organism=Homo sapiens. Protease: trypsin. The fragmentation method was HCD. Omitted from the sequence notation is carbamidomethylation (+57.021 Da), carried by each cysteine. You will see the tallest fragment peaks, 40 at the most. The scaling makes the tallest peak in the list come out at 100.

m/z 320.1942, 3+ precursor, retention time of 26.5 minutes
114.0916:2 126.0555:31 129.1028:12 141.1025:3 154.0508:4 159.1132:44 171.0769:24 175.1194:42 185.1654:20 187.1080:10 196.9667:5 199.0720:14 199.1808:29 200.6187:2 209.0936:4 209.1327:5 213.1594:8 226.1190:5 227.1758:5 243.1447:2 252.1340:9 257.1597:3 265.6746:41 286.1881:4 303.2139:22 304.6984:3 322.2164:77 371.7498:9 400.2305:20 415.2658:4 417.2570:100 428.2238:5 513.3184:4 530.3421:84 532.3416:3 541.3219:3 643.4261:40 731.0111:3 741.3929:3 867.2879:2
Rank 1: ESVLLNKR
Match probability: 0.99
Modified residues: none; Elemental formula: C41H75N13O13; Order not shown by the fragments: none
Peak labels:
- internal-SV-CO, 159.11
- y1, 175.12
- internal-VL-CO, 185.17
- internal-SV, 187.11
- b2-H2O, 199.07
- internal-LL-CO, 199.18
- y3-NH3 2+, 200.62
- y3 2+, 209.13
- internal-VL, 213.16
- internal-LL, 227.18
- internal-NK, 243.14
- y4-NH3 2+, 257.16
- y4 2+, 265.67
- y2-NH3, 286.19
- y2, 303.21
- y5 2+, 322.22
- y6 2+, 371.75
- y3-NH3, 400.23
- y7 2+, 415.27
- y3, 417.26
- y4-NH3, 513.32
- y4, 530.34
- y5, 643.43